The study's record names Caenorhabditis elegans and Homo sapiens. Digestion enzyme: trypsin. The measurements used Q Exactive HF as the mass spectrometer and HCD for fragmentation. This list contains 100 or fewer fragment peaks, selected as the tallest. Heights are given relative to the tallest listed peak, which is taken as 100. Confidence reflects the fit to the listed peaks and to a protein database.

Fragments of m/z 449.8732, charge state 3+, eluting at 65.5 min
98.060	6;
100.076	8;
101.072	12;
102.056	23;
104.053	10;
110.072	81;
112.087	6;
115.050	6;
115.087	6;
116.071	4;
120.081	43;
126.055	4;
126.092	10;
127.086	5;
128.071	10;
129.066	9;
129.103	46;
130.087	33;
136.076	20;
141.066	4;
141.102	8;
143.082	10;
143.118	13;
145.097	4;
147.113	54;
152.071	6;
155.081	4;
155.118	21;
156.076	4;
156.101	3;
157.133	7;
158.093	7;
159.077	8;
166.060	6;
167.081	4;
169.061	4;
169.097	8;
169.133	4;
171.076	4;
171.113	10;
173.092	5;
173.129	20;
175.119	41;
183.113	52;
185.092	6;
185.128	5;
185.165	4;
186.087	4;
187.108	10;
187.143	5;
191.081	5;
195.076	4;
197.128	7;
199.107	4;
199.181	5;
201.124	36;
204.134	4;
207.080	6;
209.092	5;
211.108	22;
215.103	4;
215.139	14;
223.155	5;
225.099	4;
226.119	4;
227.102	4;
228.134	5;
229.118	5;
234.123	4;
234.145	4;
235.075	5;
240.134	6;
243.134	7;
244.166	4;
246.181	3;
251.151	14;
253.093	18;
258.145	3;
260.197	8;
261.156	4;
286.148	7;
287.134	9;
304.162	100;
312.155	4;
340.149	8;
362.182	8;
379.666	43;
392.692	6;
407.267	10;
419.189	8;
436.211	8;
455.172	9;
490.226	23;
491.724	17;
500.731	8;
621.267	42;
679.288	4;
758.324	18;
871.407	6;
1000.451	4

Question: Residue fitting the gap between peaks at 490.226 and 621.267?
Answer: The separation is 131.041, consistent with methionine (M) at residue mass 131.040.

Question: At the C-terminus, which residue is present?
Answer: Arginine, R.

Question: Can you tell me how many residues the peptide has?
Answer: It has 11 residues.

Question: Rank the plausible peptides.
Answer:
- M(ox)SLELHMADER [99%]

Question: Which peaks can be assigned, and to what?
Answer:
ion	m/z
Imm-E	102.056
Imm-M	104.053
Imm-H	110.072
Imm-R-NH3	112.087
y1-NH3	158.093
b2-CH4SO	171.076
y1	175.119
a2	207.080
b2	235.075
y2-H2O	286.148
y2-NH3	287.134
y2	304.162
y6++	379.666
y3	419.189
y7++	436.211
int. HMAD	455.172
y4	490.226
y8-H2O++	491.724
y8++	500.731
y5	621.267
y6	758.324
y7	871.407
y8	1000.451

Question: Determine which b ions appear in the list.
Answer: b2.

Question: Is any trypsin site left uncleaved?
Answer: Zero.

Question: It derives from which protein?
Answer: NADH dehydrogenase [ubiquinone] 1 beta subcomplex subunit 6 (ndub-6, Q23597, Caenorhabditis elegans), residues 41 to 51.

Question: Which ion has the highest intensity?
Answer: Peak m/z 304.162 -> y2: the last 2 residues (ER), charge 1+.